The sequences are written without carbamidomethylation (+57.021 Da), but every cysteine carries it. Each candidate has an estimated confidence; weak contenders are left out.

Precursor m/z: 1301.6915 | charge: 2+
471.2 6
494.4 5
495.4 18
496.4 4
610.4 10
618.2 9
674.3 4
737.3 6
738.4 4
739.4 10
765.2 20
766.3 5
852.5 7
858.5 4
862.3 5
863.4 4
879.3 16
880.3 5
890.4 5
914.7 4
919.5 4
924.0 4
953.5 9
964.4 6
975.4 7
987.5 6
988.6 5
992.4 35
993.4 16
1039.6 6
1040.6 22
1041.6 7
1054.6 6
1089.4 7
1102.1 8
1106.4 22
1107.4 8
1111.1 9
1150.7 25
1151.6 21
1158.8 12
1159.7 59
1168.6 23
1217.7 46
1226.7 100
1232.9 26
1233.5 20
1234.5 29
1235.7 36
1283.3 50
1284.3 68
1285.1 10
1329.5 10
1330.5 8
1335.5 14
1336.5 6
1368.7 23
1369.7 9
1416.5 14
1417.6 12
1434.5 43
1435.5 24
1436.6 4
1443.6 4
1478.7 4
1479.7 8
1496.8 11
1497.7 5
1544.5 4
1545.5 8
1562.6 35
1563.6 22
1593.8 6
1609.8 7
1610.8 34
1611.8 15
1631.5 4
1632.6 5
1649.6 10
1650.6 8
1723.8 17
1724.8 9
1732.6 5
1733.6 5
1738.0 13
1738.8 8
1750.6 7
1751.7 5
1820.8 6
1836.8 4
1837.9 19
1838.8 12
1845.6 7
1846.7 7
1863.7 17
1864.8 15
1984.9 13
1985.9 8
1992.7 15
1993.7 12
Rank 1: HFGEFFNLNQTVQSTIEDIK[Label:2H(4)]VK[Label:2H(4)] [near certain, 99%]
Modified residues: a SILAC label on K20 and a SILAC label on K22 | Calculated monoisotopic mass: 2601.3679 Da | Backbone bonds with an ion: 19 of 21 | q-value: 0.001 | Order not fixed by the main ion series: G3-E4, K20-V21
What each peak is: 471.2 b4+; 495.4 y4+; 496.4 y4+ isotope; 610.4 y5+; 618.2 b5+; 737.3 a6+; 739.4 y6+; 765.2 b6+; 766.3 b6+ isotope; 852.5 y7+; 879.3 b7+; 880.3 b7+ isotope; 919.5 y16++; 953.5 y8+; 964.4 a8+; 975.4 b8-NH3+; 992.4 b8+; 993.4 b8+ isotope; 1040.6 y9+; 1041.6 y9+ isotope; 1089.4 b9-NH3+; 1106.4 b9+; 1107.4 b9+ isotope; 1111.1 b19++; 1150.7 y20-H2O++ or y10-H2O+; 1159.7 y20++; 1168.6 y10+; 1226.7 b21++; 1233.5 y21++; 1234.5 b10+; 1335.5 b11+; 1336.5 b11+ isotope; 1368.7 y12+; 1369.7 y12+ isotope; 1416.5 b12-H2O+; 1434.5 b12+; 1435.5 b12+ isotope; 1478.7 y13-H2O+; 1479.7 y13-NH3+; 1496.8 y13+; 1497.7 y13+ isotope; 1544.5 b13-H2O+; 1545.5 b13-NH3+; 1562.6 b13+; 1563.6 b13+ isotope; 1593.8 y14-NH3+; 1610.8 y14+; 1611.8 y14+ isotope; 1632.6 b14-NH3+; 1649.6 b14+; 1650.6 b14+ isotope; 1723.8 y15+; 1724.8 y15+ isotope; 1732.6 b15-H2O+; 1750.6 b15+; 1751.7 b15+ isotope; 1837.9 y16+; 1838.8 y16+ isotope; 1863.7 b16+; 1864.8 b16+ isotope; 1984.9 y17+; 1985.9 y17+ isotope; 1992.7 b17+; 1993.7 b17+ isotope

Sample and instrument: The sample comes from Homo sapiens. The study searches for cellular proteins that bind the interferon-induced antiviral protein MX2 in human 293T cells. Tagged MX2, MX1, the MX2 R11-13A mutant, GFP or GFP fused to the MX2 amino-terminal domain, or empty vector were over-expressed in cells labelled by 3-plex SILAC, affinity purified, pooled and compared by binding protein ratios. Conditions of this sample: strain: 293T; material: cell lysate; extract: streptavidin affinity purification. The peptides result from digestion with trypsin. Acquired on LTQ Orbitrap Velos. Fragment masses are of low resolution, good to about 0.5 m/z.